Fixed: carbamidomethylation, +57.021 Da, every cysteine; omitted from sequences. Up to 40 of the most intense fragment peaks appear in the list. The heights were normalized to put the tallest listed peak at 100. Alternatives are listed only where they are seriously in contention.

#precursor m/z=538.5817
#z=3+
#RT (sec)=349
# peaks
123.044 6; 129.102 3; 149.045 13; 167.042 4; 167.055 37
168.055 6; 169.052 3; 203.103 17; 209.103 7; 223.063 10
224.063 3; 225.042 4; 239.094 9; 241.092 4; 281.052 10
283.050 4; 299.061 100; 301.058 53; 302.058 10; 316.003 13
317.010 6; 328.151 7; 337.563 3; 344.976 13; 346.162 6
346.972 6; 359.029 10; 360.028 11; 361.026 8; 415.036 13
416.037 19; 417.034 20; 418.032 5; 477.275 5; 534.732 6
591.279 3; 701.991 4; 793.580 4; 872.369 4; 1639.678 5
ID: AHHPTSQHGDLETPS
ID confidence: fairly high
Next best: none
Mods: none | Calculated mass: 1612.7230 Da | Precursor error: +0.2 ppm | Matched intensity: 10% | Cleavages seen: 5 of 14 | Protein: Neurocan core protein (NCAN, O14594) | Residues: 358-372 | Neutral mass: 1612.723 Da | Termini: one end was not made by the enzyme | Order taken from the database: A1-H2, P4-D10, E12-T13, P14-S15
Explained peaks: 203.103 y2 | 209.103 b2 | 328.151 b3-H2O | 346.162 b3 | 534.732 b10^2 | 591.279 b11^2

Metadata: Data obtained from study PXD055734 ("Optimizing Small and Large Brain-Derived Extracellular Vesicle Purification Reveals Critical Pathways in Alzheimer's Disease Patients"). This one is from Homo sapiens. Conditions of this sample: material: brain-derived extracellular vesicles (prefrontal cortex, post-mortem); clinical group: non-demented control; extract: enriched-small extracellular vesicles; brain dissociation enzyme: collagenase. Proteins were subjected to digestion with trypsin. Spectra from Q Exactive, fragmentation method HCD.